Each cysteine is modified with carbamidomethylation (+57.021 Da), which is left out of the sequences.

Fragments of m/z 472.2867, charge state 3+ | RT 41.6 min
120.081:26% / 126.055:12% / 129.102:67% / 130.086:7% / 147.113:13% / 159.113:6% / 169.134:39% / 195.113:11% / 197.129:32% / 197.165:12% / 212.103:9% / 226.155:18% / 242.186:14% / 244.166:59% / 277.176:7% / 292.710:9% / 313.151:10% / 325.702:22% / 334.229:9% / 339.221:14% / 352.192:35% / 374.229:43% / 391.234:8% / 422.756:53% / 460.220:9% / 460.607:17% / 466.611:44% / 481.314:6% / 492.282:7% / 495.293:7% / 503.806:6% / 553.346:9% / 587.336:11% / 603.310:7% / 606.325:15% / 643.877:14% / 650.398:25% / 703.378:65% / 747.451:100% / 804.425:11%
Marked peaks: 147.113 is y1 | 244.166 is y2 | 391.234 is y3 | 492.282 is y4 | 606.325 is y5 | 703.378 is y6 | 352.192 is y6++ | 804.425 is y7 | 587.336 is y10++ | 643.877 is y11++ | 242.186 is b2 | 129.102 is y1-H2O | 130.086 is y1-NH3 | 226.155 is y2-H2O | 503.806 is b9-H2O++ | 466.611 is p-NH3+++ | 313.151 is internal TPN | 460.220 is internal PNTF | 120.081 is F immonium
Match: KIKLQTPNTFPK
Certainty: firm
Modified residues: none; Elemental formula: C66H111N17O17; Monoisotopic mass: 1413.8344 Da; Error: +2.7 ppm; Matched intensity: 49%; Protein's organism: Homo sapiens; Neutral mass: 1413.838 Da; Order taken from the database: K3-Q5

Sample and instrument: Source species: Homo sapiens. Recorded for this sample: strain: K562; material: nuclear fraction; extract: total protein; method: nanoLC-MS/MS Q Exactive Plus, data-dependent; fraction: unfractionated. The digestion used trypsin. MS/MS fragmentation: HCD.